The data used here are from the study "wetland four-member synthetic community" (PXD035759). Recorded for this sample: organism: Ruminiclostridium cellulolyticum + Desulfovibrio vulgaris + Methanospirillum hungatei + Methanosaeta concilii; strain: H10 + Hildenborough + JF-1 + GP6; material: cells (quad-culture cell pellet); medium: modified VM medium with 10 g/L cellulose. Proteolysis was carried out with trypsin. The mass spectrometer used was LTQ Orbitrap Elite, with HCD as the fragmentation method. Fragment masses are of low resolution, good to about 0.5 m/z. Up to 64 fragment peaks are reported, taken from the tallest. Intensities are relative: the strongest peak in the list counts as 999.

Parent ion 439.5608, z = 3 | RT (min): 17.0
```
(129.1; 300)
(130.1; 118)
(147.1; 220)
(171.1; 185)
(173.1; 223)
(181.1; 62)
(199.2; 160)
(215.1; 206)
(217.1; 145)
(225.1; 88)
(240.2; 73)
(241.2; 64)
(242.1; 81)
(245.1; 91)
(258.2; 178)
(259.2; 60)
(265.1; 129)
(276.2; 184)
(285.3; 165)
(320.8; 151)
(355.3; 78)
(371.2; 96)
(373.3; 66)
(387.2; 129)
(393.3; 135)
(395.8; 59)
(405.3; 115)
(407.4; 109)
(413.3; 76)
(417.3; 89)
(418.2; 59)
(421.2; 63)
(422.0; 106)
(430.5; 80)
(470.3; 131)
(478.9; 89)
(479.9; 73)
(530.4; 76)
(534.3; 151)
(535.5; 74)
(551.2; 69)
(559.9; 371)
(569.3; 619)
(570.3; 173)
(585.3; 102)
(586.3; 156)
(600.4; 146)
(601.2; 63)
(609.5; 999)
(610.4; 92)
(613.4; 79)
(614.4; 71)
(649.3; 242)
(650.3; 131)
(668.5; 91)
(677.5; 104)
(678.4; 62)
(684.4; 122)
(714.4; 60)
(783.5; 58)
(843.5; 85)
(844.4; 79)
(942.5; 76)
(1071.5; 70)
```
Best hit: VVRVDVDEEEK (confident)
PTMs: none
Error: -1.1 ppm
Matched intensity: 53%
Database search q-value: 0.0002
Measured neutral mass: 1315.661 Da
Order not shown by the fragments: V4-D5
Fragment matches:
```
(129.1; 300) <y1-H2O+>
(130.1; 118) <?>
(147.1; 220) <y1+>
(171.1; 185) <a2+>
(173.1; 223) <?>
(181.1; 62) <?>
(199.2; 160) <b2+>
(215.1; 206) <?>
(217.1; 145) <?>
(225.1; 88) <?>
(240.2; 73) <?>
(241.2; 64) <?>
(242.1; 81) <?>
(245.1; 91) <?>
(258.2; 178) <y2-H2O+>
(259.2; 60) <?>
(265.1; 129) <?>
(276.2; 184) <y2+>
(285.3; 165) <b5++>
(320.8; 151) <?>
(355.3; 78) <b3+>
(371.2; 96) <?>
(373.3; 66) <?>
(387.2; 129) <y3-H2O+>
(393.3; 135) <?>
(395.8; 59) <?>
(405.3; 115) <y3+>
(407.4; 109) <?>
(413.3; 76) <?>
(417.3; 89) <?>
(418.2; 59) <?>
(421.2; 63) <?>
(422.0; 106) <?>
(430.5; 80) <?>
(470.3; 131) <?>
(478.9; 89) <?>
(479.9; 73) <?>
(530.4; 76) <?>
(534.3; 151) <y4+>
(535.5; 74) <?>
(551.2; 69) <?>
(559.9; 371) <y9++>
(569.3; 619) <b5+>
(570.3; 173) <b5+ iso1>
(585.3; 102) <?>
(586.3; 156) <?>
(600.4; 146) <y10-H2O++>
(601.2; 63) <?>
(609.5; 999) <y10++>
(610.4; 92) <?>
(613.4; 79) <?>
(614.4; 71) <?>
(649.3; 242) <y5+>
(650.3; 131) <y5+ iso1>
(668.5; 91) <b6+>
(677.5; 104) <?>
(678.4; 62) <?>
(684.4; 122) <?>
(714.4; 60) <?>
(783.5; 58) <b7+>
(843.5; 85) <?>
(844.4; 79) <?>
(942.5; 76) <?>
(1071.5; 70) <?>
```